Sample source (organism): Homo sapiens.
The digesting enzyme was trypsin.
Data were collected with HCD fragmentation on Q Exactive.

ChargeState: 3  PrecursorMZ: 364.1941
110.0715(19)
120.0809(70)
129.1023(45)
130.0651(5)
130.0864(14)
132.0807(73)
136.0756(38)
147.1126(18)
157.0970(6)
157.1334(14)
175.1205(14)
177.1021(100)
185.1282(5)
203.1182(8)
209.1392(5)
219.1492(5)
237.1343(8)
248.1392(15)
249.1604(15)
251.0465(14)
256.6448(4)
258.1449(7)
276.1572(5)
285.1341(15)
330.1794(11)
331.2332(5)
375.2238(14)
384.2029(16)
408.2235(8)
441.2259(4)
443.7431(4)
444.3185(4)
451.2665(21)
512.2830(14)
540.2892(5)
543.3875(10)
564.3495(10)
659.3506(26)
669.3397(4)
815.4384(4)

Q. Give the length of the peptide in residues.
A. Number of residues: 9.

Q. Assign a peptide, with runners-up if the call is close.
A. (cam)-FAGVFHVEK (confidence 90%)

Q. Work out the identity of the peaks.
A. 177.1021 = a1, 120.0809 = imm. F, 129.1023 = y1-H2O, 659.3506 = y5, 110.0715 = imm. H, 147.1126 = y1, 384.2029 = internal VFH, 285.1341 = internal FH, 248.1392 = a2, 375.2238 = y3, 512.2830 = y4, 130.0864 = y1-NH3, 330.1794 = y5²⁺, 408.2235 = y7²⁺, 237.1343 = internal HV, 258.1449 = y2-H2O, 157.0970 = internal GV, 209.1392 = internal HV-CO, 276.1572 = y2, 441.2259 = internal GVFH, 443.7431 = y8²⁺, 256.6448 = y4²⁺, 815.4384 = y7

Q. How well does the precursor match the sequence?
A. -0.2 ppm, based on a calculated m/z of 364.1942.

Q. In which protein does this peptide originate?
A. CD44 antigen (CD44, P16070), residues 30 to 38.

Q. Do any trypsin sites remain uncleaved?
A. None.

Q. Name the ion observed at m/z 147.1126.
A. The peak at m/z 147.1126 is the ion y1, which here means the last residue (K), charge 1+.